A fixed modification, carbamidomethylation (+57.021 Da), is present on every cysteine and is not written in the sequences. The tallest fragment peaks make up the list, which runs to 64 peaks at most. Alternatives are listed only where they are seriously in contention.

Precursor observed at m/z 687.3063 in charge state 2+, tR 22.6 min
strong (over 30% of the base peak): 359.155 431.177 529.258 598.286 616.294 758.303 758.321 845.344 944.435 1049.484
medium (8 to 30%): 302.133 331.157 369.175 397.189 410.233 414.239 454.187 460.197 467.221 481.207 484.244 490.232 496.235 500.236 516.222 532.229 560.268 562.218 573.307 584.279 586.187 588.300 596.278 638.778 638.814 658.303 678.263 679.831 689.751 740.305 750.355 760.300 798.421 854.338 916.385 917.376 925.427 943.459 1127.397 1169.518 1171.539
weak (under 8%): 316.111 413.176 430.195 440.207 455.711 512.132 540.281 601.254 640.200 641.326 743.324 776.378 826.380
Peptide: GVSDVASPETPEGE
Est. probability: 99%
Alternatives: none close
Molecular formula: C56H88N14O26
Protein match: Cyclic di-GMP effector protein PopA (popA, A0A0H3C8I4)
Protein positions: 245-258
Observed mass: 1372.598 Da
Specificity: one end was not made by the enzyme
Order taken from the database: G1-D4, P8-E9, P11-E12, G13-E14
Peak annotations: 302.13 -> VSD internal, 316.11 -> y3-H2O, 359.16 -> b4, 431.18 -> y4, 440.21 -> b5-H2O, 529.26 -> b6, 532.23 -> y5, 588.30 -> a7, 598.29 -> b7-H2O, 616.29 -> b7, 740.31 -> y7-H2O, 758.32 -> y7, 845.34 -> y8, 916.39 -> y9, 925.43 -> b10-H2O, 1169.52 -> b12

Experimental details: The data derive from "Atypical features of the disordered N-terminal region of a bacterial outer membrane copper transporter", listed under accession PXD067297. Biological source: Caulobacter vibrioides NA1000. Recorded for this sample: strain: NA1000; medium: PYE. Cleavage enzyme: trypsin. Run on timsTOF Pro.